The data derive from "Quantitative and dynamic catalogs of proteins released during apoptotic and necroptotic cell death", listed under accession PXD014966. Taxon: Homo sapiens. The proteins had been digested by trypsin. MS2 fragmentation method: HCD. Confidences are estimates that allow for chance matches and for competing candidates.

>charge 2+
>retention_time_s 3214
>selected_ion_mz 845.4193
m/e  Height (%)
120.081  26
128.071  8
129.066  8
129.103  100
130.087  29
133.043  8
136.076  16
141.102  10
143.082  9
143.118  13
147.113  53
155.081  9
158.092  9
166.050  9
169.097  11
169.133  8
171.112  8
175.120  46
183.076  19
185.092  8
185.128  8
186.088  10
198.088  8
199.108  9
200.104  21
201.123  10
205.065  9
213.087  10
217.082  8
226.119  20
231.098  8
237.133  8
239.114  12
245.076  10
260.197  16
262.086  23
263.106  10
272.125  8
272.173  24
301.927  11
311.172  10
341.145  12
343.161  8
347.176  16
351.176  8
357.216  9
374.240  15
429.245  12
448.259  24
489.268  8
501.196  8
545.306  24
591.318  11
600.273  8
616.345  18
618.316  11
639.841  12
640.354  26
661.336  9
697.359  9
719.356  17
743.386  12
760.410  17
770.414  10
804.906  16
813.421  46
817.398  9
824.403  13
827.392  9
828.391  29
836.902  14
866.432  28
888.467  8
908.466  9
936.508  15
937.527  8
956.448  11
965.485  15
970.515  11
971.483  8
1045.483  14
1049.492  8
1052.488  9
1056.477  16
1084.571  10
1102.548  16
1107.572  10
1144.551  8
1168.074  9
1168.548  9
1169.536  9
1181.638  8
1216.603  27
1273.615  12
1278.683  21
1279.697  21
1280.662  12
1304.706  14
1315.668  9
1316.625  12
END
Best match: GM[Oxidation]GLVNHVFTEDNLK (0.99)
Modified residues: oxidation on M2 | Chemical formula: C73H116N20O24S | Precursor error: +2.9 ppm | Explained intensity: 38% | Bond coverage: 13 of 14 | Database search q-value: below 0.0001 | Protein match: Amidophosphoribosyltransferase (PPAT, Q06203) | Residues: 66-80 | Taxon: Homo sapiens | Precursor neutral mass: 1688.824 Da | Stretches of unproven order: G1-M2
Fragment matches: {"y1-H2O": 129.103, "y1": 147.113, "precursor-CH4SO(2+)": 813.421, "y1-NH3": 130.087, "y7": 866.432, "y10": 1216.603, "imm. F": 120.081, "b3": 262.086, "b8-CH4SO": 760.410, "y6": 719.356, "y2": 260.197, "y9": 1102.548, "y8": 965.485, "y3": 374.240, "precursor-NH3(2+)": 836.902, "b8": 824.403, "y13(2+)": 743.386, "y5": 618.316, "b4-CH4SO": 311.172, "y3-NH3": 357.216, "b2": 205.065, "y11": 1315.668, "b3-CH4SO": 198.088, "int. VNH": 351.176, "int. DNL": 343.161, "b9": 971.483, "y4": 489.268}